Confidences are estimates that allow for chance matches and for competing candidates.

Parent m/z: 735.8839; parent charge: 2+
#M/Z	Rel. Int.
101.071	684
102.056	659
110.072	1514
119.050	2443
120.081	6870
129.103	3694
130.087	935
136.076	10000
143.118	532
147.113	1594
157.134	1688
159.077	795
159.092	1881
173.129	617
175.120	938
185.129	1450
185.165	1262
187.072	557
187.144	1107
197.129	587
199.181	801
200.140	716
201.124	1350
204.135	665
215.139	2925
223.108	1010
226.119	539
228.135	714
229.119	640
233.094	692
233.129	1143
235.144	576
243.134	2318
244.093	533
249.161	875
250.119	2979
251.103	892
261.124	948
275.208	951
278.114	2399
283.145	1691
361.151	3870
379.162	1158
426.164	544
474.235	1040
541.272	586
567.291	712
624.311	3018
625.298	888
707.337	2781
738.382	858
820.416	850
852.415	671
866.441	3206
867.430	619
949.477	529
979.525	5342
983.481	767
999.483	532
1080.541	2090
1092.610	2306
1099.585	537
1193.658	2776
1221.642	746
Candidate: NYTILEIGSGFTR [0.99]
Modified residues: none | Elemental formula: C66H103N17O21 | Error: +1.2 ppm | Backbone bonds with an ion: 7 of 12 | Protein match: LCCL domain-containing protein (PF3D7_1455800, Q8IKS0) | Organism: Plasmodium falciparum | Order not shown by the fragments: N1-Y2, E6-I7, S9-T12
Fragment matches: immonium Y (136.076) | immonium F (120.081) | y9 (979.525) | b3-H2O (361.151) | y8 (866.441) | y6 (624.311) | a2 (250.119) | internal TI (215.139) | y11 (1193.658) | b2 (278.114) | internal LE (243.134) | y10 (1092.610) | b3 (379.162) | internal TI-CO (187.144) | b4-H2O (474.235) | y1 (175.120) | y5 (567.291) | immonium E (102.056) | internal TI-H2O (197.129)

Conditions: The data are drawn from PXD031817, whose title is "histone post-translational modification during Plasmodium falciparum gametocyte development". The biological source of the sample is Plasmodium falciparum 3D7. Sample conditions: strain: 3D7; material: gametocytes; extract: acid-extracted histones, in-gel digest. Proteolytic enzyme: trypsin. Instrument: Q Exactive Plus.